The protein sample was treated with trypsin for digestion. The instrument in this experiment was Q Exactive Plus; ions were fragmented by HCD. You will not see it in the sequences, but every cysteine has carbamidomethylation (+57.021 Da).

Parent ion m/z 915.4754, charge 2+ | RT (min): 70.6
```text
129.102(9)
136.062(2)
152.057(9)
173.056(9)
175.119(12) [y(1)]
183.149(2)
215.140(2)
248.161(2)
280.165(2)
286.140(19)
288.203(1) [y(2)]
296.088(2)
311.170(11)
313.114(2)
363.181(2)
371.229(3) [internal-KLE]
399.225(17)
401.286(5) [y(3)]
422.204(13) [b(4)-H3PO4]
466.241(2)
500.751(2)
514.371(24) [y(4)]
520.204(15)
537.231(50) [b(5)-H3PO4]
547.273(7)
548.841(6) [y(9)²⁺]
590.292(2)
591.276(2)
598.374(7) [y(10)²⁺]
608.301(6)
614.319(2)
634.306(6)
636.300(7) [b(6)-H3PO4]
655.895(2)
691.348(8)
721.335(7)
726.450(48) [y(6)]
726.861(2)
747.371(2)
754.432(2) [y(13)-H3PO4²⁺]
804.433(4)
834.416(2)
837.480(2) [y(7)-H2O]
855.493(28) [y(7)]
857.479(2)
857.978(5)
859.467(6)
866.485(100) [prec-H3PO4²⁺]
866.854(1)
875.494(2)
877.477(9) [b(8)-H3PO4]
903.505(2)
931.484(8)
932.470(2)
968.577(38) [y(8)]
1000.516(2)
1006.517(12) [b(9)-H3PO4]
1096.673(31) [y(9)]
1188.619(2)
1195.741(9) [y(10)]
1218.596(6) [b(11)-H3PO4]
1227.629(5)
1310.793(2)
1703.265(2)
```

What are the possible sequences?
(pyro)-QIS(ph)QDVKLEPDILLR (near certain)

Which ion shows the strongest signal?
The annotation at m/z 866.485 is prec-H3PO4²⁺, which stands for the whole peptide after loss of phosphoric acid.

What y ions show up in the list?
y1, y2, y3, y4, y6, y7, y8, y9 and y10.

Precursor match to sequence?
Compared with the calculated m/z (915.4741), the error amounts to +1.5 ppm.

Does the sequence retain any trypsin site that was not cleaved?
Yes, 1: after K7.